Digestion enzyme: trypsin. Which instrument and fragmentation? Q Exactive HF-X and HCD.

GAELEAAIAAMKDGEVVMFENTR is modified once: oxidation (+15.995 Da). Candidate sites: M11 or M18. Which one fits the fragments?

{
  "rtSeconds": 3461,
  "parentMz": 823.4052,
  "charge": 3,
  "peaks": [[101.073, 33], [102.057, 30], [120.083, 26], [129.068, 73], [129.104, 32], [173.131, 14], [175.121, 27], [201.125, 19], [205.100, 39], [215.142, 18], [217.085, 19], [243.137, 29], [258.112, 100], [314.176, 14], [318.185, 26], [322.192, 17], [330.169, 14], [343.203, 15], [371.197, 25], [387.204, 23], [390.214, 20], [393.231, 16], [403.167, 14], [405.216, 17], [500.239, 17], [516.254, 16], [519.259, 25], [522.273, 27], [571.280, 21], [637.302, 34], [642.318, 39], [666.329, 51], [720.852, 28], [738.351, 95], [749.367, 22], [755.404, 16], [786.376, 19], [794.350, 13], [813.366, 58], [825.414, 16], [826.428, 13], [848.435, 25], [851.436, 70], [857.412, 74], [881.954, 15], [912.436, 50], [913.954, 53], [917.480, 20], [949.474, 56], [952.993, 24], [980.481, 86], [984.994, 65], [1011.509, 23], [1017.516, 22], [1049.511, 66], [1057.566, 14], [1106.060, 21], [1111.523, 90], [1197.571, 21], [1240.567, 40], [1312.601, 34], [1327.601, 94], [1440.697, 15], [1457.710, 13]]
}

Result: site M18, GAELEAAIAAMKDGEVVM(ox)FENTR. Agreement with y12^2+ at 720.852, y7 at 912.436 and y11 at 1312.601 is found for M18 but not for M11.

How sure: strong, 90%
Fragment assignments:
- a2, 101.07
- Imm-E, 102.06
- Imm-F, 120.08
- b2, 129.07
- y1, 175.12
- internal EL-28, 215.14
- internal EL, 243.14
- b3, 258.11
- internal AEL, 314.18
- a4, 343.20
- b4, 371.20
- y3, 390.21
- b5, 500.24
- y4, 519.26
- b6, 571.28
- b7, 642.32
- y5, 666.33
- y12^2+, 720.85
- y6-64, 749.37
- b8, 755.40
- y13^2+, 786.38
- y6, 813.37
- y15-64^2+, 825.41
- y7-64, 848.44
- y15^2+, 857.41
- y16-64^2+, 881.95
- y7, 912.44
- y16^2+, 913.95
- y17-64^2+, 917.48
- y17^2+, 949.47
- y18-64^2+, 952.99
- y18^2+, 984.99
- y8, 1011.51
- y19-64^2+, 1017.52
- y19^2+, 1049.51
- y20^2+, 1106.06
- y10, 1197.57
- y11, 1312.60
- y12, 1440.70
- b15, 1457.71
Further peaks fit a co-eluting peptide: FGISEMEITDEAFR (2+), giving b2 205.10, b3 318.19, y2 322.19, y3 393.23, b4 405.22, y4 522.27, y5 637.30, y6 738.35, b7 794.35, y7 851.44, y8 980.48, y9 1111.52, y10 1240.57, y11 1327.60